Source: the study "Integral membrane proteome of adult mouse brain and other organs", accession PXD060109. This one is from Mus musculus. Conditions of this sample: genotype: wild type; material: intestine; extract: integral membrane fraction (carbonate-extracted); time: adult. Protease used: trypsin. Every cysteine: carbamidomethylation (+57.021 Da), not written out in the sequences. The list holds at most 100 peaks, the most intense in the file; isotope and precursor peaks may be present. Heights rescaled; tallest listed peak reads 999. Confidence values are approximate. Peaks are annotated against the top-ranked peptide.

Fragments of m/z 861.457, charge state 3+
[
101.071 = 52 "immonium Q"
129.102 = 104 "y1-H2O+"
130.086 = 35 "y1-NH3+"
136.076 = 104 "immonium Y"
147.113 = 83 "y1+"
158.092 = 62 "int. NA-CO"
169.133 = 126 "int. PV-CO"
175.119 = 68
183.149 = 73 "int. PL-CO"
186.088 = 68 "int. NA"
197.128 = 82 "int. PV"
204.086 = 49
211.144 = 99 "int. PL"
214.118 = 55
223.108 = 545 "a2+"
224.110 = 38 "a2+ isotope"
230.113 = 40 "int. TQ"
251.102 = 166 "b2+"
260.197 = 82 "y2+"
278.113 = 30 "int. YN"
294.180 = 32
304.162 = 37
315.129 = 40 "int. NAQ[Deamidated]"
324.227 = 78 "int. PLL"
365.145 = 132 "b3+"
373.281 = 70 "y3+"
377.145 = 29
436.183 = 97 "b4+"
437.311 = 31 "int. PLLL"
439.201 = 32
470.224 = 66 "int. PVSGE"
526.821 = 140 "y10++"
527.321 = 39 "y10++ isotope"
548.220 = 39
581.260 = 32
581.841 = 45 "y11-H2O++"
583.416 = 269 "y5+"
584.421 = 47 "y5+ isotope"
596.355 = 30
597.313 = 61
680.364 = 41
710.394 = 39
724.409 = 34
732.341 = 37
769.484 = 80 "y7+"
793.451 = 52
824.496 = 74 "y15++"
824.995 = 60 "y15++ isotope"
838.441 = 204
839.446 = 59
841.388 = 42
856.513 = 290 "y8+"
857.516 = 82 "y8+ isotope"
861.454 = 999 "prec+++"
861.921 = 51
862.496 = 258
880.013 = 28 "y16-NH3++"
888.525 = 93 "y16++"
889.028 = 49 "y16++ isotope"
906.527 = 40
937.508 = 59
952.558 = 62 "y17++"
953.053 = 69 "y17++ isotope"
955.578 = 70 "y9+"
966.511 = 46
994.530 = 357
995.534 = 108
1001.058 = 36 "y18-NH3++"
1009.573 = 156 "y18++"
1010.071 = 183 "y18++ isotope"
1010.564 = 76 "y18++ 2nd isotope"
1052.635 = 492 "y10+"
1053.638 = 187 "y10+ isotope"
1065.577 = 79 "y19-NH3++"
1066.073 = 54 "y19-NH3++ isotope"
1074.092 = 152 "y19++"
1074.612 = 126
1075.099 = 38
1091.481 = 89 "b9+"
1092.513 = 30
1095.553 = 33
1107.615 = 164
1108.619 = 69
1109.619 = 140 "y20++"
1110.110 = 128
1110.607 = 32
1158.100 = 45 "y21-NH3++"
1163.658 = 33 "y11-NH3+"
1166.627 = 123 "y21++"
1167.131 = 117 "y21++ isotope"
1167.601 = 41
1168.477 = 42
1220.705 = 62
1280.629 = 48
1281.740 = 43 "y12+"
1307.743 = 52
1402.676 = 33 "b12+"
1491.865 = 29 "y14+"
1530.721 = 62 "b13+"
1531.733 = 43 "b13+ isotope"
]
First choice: SYNAQ[Deamidated]NQQRPLTQPVSGEPLLLK - fairly high
Elemental formula: C113H184N32O37
Bond coverage: 18 of 22
Order taken from the database: S1-Y2, P10-L11, G17-E18, P19-L20